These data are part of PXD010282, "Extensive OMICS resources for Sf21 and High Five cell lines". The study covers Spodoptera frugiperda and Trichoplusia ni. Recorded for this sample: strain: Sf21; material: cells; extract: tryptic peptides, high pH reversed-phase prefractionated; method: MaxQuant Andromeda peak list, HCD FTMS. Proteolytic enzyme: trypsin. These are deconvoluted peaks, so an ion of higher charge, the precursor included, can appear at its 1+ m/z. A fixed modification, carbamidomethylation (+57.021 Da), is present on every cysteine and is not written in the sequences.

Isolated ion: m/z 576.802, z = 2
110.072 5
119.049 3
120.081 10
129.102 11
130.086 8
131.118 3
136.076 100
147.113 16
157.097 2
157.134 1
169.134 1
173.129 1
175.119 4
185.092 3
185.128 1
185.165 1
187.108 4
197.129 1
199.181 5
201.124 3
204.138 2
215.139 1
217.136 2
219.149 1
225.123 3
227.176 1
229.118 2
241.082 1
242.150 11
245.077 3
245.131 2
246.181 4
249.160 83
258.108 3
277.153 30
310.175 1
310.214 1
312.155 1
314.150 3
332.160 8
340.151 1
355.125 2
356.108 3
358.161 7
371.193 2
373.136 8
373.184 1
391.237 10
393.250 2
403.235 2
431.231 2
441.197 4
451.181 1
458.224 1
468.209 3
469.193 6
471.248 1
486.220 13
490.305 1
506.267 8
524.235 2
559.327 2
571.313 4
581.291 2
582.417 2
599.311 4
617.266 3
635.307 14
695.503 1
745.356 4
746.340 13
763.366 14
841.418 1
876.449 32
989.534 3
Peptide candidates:
#1 YIIQEDLMK, confident, 99%
PTMs: none
Molecular formula: C52H85N11O16S
Calculated monoisotopic mass: 1151.5896 Da
Cleavages seen: 7 of 8
Observed mass: 1151.589 Da
Residues the ladder does not order: L7-M8
Annotated peaks: y1 +K at 147.113 | y3 +LM at 391.237 | y4 +D at 506.267 | y5 +E at 635.307 | y6 +Q at 763.366 | y7 +I at 876.449 | y8 +I at 989.534 | b2 +YI at 277.153 | y1-H2O at 129.102 | y1-NH3 at 130.086 | y6-H2O at 745.356 | y6-NH3 at 746.340 | y6-H2O^2 at 373.184 | a2 at 249.160 | II-CO internal at 199.181 | DL-CO internal at 201.124 | LM-CO internal at 217.136 | II internal at 227.176 | DL internal at 229.118 | IQ internal at 242.150 | ED internal at 245.077 | LM internal at 245.131 | QE internal at 258.108 | EDL-H2O internal at 340.151 | QED-H2O internal at 355.125 | EDL internal at 358.161 | IQE internal at 371.193 | QED internal at 373.136 | IQED internal at 486.220 | imm Y at 136.076